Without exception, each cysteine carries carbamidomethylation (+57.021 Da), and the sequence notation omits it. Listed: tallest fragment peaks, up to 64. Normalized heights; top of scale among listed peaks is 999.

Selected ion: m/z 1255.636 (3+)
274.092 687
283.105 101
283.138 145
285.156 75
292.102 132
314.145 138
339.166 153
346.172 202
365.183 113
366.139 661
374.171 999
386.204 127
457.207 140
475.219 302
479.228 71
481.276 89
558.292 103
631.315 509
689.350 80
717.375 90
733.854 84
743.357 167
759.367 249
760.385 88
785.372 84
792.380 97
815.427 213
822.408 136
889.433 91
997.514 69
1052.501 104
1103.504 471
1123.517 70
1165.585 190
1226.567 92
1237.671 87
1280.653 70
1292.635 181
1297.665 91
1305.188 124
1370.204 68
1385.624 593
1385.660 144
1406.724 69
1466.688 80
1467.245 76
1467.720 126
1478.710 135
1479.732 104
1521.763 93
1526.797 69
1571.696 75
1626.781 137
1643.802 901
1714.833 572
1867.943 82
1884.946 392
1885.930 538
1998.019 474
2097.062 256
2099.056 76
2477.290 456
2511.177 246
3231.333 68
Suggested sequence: ALPEFTGVQTQDPNAVVIGLAPEHFHYQLLNQAF [90%]
Mods: none | Elemental formula: C174H258N44O50 | Calculated mass: 3763.8998 Da | Cleavages seen: 10 of 33 | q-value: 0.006 | Taxon: Mus musculus
Peak labels: y(3) 365.18 | y(4) 479.23 | y(10) 1280.65 | y(13) 1643.80 | y(13)++ 822.41 | y(14) 1714.83 | y(16) 1884.95 | y(17) 1998.02 | y(18) 2097.06 | b(5) 558.29 | b(8) 815.43 | y(13)-NH3 1626.78 | y(16)-NH3 1867.94 | y(26)-NH3++ 1467.25 | b(28)-H2O++ 1521.76 | int PNA 283.14 | int GVQ 285.16 | int NQA 314.15 | int PEF 374.17 | int TGVQ 386.20 | int PEFT 475.22 | int PNAVV 481.28

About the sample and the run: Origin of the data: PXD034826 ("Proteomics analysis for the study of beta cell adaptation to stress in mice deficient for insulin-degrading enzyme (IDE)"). The sample derives from Mus musculus. Experimental condition: strain: NOD; material: pancreatic islets. Digestion was done with trypsin. The instrument used was timsTOF. Multiply charged fragments may be listed at their singly charged m/z, since the data were charge-deconvoluted.